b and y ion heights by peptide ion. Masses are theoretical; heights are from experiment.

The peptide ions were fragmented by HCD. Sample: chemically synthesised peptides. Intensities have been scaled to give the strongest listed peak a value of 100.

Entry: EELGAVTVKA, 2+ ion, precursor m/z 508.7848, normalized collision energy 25
[218.150,31] y2
[259.092,39] b2
[259.171,1] y5^2
[294.689,1] y6^2
[317.218,10] y3
[323.200,2] y7^2
[372.177,5] b3
[379.742,35] y8^2
[418.266,57] y4
[429.198,1] b4
[444.263,1] y9^2
[500.235,2] b5
[517.334,51] y5
[588.372,22] y6
[599.304,2] b6
[645.393,100] y7
[700.351,1] b7
[758.477,60] y8
[799.420,1] b8
[887.520,2] y9

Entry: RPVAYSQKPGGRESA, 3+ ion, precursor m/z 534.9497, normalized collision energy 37
[254.161,1] b2
[337.167,18] y7^2
[353.230,3] b3
[401.214,3] y8^2
[401.714,1] b7^2
[424.267,10] b4
[462.231,1] y4
[514.288,1] b9^2
[519.252,2] y5
[576.274,15] y6
[587.330,14] b5
[673.326,100] y7
[675.344,9] y13^2
[723.870,1] y14^2
[757.397,3] b14^2
[801.421,6] y8
[802.421,21] b7
[930.516,8] b8
[1016.512,1] y10

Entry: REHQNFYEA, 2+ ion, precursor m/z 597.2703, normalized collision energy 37
[219.098,2] y2
[276.138,19] b4^2
[286.151,5] b2
[333.159,100] b5^2
[382.161,1] y3
[406.694,32] b6^2
[423.210,19] b3
[488.225,2] b7^2
[551.268,14] b4
[552.747,2] b8^2
[665.311,31] b5
[812.380,21] b6
[975.443,5] b7

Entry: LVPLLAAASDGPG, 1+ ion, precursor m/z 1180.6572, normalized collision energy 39
[173.092,100] y2
[213.160,46] b2
[230.114,52] y3
[310.213,56] b3
[345.140,18] y4
[423.297,27] b4
[432.173,4] y5
[503.210,4] y6
[536.381,10] b5
[607.418,10] b6
[678.455,5] b7

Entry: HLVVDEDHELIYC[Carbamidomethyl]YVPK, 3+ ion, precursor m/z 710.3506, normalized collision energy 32
[147.113,14] y1
[244.166,100] y2
[251.150,50] b2
[343.234,5] y3
[350.219,10] b3
[449.287,4] b4
[473.225,17] b8^2
[506.297,2] y4
[537.746,48] b9^2
[564.314,5] b5
[594.288,48] b10^2
[650.830,36] b11^2
[661.334,4] y10^2
[666.328,4] y5
[693.357,3] b6
[718.848,3] y11^2
[732.362,12] b12^2
[783.369,1] y12^2
[808.384,17] b7
[812.377,11] b13^2
[829.391,9] y6
[840.882,1] y13^2
[890.417,3] y14^2
[893.909,1] b14^2
[939.951,5] y15^2
[942.475,7] y7
[945.442,2] b8
[996.493,2] y16^2
[1055.559,6] y8
[1074.485,3] b9
[1184.602,4] y9
[1187.569,4] b10
[1300.653,4] b11
[1321.661,1] y10
[1463.717,1] b12

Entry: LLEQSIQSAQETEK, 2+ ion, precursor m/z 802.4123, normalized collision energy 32
[147.113,12] y1
[227.175,93] b2
[276.155,11] y2
[356.218,25] b3
[377.203,36] y3
[460.720,2] y8^2
[484.277,8] b4
[506.246,31] y4
[571.309,13] b5
[624.807,2] y11^2
[634.304,30] y5
[684.393,3] b6
[705.341,40] y6
[792.373,100] y7
[812.451,1] b7
[920.432,83] y8
[1033.516,45] y9
[1120.548,82] y10
[1248.607,23] y11
[1377.649,27] y12
[1490.733,3] y13

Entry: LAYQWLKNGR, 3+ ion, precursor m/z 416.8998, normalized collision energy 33
[175.119,11] y1
[185.128,16] b2
[232.140,10] y2
[237.643,2] y4^2
[294.185,3] y5^2
[346.183,30] y3
[348.192,11] b3
[387.224,20] y6^2
[451.254,14] y7^2
[452.258,2] b7^2
[474.278,60] y4
[532.785,31] y8^2
[568.304,31] y9^2
[587.362,69] y5
[773.442,100] y6
[901.500,22] y7
[903.509,2] b7